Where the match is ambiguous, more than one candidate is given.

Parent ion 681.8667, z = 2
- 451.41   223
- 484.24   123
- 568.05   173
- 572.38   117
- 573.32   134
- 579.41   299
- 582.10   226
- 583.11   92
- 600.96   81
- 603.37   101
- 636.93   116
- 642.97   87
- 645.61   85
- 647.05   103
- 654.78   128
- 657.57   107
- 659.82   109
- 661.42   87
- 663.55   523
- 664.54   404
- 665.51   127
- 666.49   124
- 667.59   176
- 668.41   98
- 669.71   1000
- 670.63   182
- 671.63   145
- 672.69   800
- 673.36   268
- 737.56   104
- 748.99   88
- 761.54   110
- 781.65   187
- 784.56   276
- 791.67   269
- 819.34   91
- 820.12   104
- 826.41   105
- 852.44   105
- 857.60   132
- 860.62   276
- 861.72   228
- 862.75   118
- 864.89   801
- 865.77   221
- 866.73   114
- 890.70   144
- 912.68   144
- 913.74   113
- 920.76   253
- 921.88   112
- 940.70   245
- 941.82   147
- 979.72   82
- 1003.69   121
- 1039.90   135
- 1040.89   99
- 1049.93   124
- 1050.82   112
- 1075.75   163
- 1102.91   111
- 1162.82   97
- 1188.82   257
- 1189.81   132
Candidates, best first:
#1 AELEEIVQYLR	confident
Modified residues: none
Chemical formula: C61H99N15O20
Monoisotopic mass: 1361.7191 Da
Precursor mass error: -0.2 ppm
Intensity explained: 28%
Cleavages seen: 7 of 10
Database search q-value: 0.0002
Organism: Selaginella moellendorffii
Order taken from the database: A1-E2, L3-E4, I6-V7
Matched peaks:
mz,ion
451.41,y_3
579.41,y_4
791.67,y_6
920.76,y_7
1162.82,y_9
582.10,y_9²⁺
572.38,b_5
784.56,b_7
912.68,b_8
1075.75,b_9
1188.82,b_10
672.69,p-H2O²⁺
921.88,y_7+i
1189.81,b_10+i

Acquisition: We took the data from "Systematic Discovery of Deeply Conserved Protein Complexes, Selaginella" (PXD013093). Taxonomy: Selaginella moellendorffii. Experimental condition: run type: fraction series; material: green tissue; extract: native protein extract, size exclusion chromatography; fraction: SEC fraction 05. Peptides were produced with trypsin as the protease. The mass spectrometer was Orbitrap Fusion Lumos. Low-resolution MS/MS; allow 0.5 m/z on fragment masses.